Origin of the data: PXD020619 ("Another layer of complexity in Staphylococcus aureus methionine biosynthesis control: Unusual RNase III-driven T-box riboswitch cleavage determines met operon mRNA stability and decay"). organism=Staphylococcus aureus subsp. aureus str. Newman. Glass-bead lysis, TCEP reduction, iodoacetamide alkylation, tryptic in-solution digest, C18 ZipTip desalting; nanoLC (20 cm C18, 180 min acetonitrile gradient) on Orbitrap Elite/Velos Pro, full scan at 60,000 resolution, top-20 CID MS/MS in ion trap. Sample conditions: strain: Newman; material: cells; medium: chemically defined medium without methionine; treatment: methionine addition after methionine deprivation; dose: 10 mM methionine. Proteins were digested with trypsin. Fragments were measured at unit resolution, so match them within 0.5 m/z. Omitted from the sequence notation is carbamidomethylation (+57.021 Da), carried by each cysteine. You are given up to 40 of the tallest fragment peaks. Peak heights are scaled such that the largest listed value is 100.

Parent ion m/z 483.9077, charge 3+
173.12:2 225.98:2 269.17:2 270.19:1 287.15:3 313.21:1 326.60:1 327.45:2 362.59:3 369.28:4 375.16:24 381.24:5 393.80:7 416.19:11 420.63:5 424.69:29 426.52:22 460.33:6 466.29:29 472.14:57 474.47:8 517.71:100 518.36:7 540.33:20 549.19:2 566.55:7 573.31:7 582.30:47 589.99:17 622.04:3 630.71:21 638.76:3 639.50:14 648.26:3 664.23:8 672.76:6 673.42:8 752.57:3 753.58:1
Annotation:
mz,ion
369.28,y3
375.16,y6^2
424.69,y7^2
517.71,y9^2
582.30,y10^2
639.50,y11^2
426.52,y11^3
173.12,b2
287.15,b3
416.19,b4
589.99,b11^2
269.17,b3-18
630.71,y11-18^2 or y11-17^2
Candidate peptides:
* DGNEGEVPFK(+8)PSR(+10) [firm, 99%]
Modifications: a heavy SILAC label on K10 and a heavy SILAC label on R13 | Chemical formula: C49[13C]12H94N12[15N]6O22 | Calculated mass: 1448.7015 Da | Explained intensity: 59% | Bonds covered: 7 of 12 | Precursor neutral mass: 1448.701 Da | Stretches of unproven order: D1-G2, G5-E6, P8-K10, S12-R13